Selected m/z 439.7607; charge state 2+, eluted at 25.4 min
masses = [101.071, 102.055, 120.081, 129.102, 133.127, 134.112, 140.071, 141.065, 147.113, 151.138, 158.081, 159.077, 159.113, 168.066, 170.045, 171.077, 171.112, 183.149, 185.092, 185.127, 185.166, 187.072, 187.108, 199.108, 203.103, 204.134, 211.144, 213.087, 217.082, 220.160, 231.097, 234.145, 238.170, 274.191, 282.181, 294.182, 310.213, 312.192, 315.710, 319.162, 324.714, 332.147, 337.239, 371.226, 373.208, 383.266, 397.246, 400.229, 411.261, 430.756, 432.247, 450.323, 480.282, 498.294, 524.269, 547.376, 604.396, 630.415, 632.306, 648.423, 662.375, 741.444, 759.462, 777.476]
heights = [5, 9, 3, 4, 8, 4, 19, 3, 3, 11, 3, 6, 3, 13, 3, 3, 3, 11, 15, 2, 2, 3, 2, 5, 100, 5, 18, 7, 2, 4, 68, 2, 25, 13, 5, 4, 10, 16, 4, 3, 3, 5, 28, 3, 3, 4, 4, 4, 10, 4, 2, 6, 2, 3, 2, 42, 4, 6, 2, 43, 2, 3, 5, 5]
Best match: TETPIVSK(+4)
Match probability: 0.99
Mods: a SILAC label on K8; Formula: C38H63[2H]4N9O14; Monoisotopic mass: 877.5059 Da; Residues the ladder does not order: T1-E2
Fragment ions:
- 102.055: imm E
- 133.127: y1-H2O+
- 134.112: y1-NH3+
- 151.138: y1+
- 159.113: int(VS-CO)
- 171.112: int(TP-CO)
- 183.149: int(PI-CO)
- 187.108: int(VS)
- 199.108: int(TP)
- 203.103: a2+
- 211.144: int(PI)
- 213.087: b2-H2O+
- 220.160: y2-H2O+
- 231.097: b2+
- 238.170: y2+
- 274.191: y5++
- 294.182: int(TPI-H2O)
- 310.213: int(PIV)
- 312.192: int(TPI)
- 315.710: y6-H2O++
- 324.714: y6++
- 332.147: b3+
- 337.239: y3+
- 397.246: int(PIVS)
- 411.261: int(TPIV)
- 430.756: precursor-H2O++
- 450.323: y4+
- 524.269: b5-H2O+
- 547.376: y5+
- 630.415: y6-H2O+
- 648.423: y6+
- 759.462: y7-H2O+

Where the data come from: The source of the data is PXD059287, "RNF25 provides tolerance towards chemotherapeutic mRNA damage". The sample was sourced from Homo sapiens. Conditions of this sample: strain: HAP1; material: cells; dose: 5 µM; time: 4 hours; extract: diGly (ubiquitin remnant) peptide enrichment. The protease here was trypsin. The instrument was Q Exactive Plus, and the fragmentation method was HCD.